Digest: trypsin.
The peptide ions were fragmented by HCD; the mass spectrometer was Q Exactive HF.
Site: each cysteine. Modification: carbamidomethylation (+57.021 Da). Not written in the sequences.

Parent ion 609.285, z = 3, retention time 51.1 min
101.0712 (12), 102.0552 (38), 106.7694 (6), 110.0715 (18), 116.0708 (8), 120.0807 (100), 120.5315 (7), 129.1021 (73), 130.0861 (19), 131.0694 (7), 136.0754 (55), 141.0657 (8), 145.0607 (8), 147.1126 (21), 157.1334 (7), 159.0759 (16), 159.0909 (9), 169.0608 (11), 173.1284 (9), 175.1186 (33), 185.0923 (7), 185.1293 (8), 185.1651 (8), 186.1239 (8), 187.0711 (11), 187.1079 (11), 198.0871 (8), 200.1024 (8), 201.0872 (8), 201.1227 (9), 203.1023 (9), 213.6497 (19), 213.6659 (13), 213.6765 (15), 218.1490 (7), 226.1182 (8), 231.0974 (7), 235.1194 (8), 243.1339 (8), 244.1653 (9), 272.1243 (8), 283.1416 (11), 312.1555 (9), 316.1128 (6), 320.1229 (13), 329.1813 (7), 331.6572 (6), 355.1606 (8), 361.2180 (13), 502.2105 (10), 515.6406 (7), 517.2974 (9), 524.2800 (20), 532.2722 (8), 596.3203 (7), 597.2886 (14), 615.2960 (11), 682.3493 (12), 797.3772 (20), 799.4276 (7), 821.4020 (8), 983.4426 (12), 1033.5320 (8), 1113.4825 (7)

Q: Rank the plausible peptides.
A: TEAAEIVEGEDSAYSVR - 99%

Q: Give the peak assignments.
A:
175.1186  y1+
361.2180  y3+
524.2800  y4+
682.3493  y6+
797.3772  y7+
983.4426  y9+
231.0974  b2+
502.2105  b5+
615.2960  b6+
355.1606  b4-H2O+
597.2886  b6-H2O+
203.1023  a2+
272.1243  int(EAA)
316.1128  int(EGE)
102.0552  imm. E
136.0754  imm. Y

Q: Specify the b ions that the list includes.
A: b2, b5 and b6.